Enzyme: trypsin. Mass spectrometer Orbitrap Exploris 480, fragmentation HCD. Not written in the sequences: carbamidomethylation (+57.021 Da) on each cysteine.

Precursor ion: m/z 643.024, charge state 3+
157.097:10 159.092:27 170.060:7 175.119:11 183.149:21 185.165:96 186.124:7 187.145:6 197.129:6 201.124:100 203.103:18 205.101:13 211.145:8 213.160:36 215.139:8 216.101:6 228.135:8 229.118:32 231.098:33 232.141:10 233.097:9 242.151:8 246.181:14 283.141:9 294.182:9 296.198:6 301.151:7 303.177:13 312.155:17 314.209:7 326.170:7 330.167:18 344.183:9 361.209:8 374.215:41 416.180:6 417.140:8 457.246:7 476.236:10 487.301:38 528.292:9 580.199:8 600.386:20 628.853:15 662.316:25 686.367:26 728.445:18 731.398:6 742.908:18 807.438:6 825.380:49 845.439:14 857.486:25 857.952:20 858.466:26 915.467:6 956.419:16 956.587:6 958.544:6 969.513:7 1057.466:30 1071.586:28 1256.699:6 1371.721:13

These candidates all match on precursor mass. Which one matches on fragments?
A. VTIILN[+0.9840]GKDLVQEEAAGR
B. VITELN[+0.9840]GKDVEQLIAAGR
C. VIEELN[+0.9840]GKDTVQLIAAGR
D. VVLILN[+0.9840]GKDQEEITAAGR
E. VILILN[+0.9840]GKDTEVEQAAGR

The peptide is VITELN[+0.9840]GKDVEQLIAAGR (B). Ion matches (b and y): 7 for A, 18 for B, 9 for C, 4 for D and 6 for E.

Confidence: very high
What each peak is: y(1)+ 175.12; a(2)+ 185.17; int(GK) 186.12; int(IT-CO) 187.15; int(IT-H2O) 197.13; int(LN[+0.9840]-CO) 201.12; int(TE-CO) 203.10; b(2)+ 213.16; int(IT) 215.14; int(LN[+0.9840]) 229.12; int(TE) 231.10; y(2)+ 232.14; int(QL) 242.15; b(3)-H2O+ 296.20; int(N[+0.9840]GK) 301.15; y(3)+ 303.18; b(3)+ 314.21; int(ITE-H2O) 326.17; int(ITE) 344.18; y(4)+ 374.22; int(N[+0.9840]GKD) 416.18; y(5)+ 487.30; y(6)+ 600.39; y(12)++ 628.85; y(13)++ 686.37; y(7)+ 728.45; y(14)++ 742.91; y(15)++ 807.44; y(8)+ 857.49; y(16)++ 857.95; y(10)+ 1071.59; y(12)+ 1256.70; y(13)+ 1371.72